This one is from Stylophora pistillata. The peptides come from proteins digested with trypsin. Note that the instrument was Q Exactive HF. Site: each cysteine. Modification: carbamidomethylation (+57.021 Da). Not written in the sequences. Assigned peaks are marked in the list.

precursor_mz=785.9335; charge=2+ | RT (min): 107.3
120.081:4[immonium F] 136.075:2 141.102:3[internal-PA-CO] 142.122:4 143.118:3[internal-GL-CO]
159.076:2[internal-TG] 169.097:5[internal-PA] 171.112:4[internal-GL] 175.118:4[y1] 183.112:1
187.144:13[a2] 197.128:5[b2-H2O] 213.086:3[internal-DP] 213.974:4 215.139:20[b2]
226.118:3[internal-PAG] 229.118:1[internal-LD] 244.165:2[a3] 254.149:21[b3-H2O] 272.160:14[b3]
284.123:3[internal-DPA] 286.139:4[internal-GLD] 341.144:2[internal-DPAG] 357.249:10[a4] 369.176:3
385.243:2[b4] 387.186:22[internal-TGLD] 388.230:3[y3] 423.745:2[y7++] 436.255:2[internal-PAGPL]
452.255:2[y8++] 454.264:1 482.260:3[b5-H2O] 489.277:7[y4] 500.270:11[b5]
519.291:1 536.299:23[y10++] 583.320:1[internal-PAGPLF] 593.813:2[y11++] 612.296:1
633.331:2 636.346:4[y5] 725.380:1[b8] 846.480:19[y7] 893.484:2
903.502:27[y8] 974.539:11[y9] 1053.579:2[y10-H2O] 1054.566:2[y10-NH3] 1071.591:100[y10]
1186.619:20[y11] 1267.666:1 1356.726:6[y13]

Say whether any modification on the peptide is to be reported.
No, there is none to report.

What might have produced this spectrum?
  ITGLDPAGPLFTNVR	99%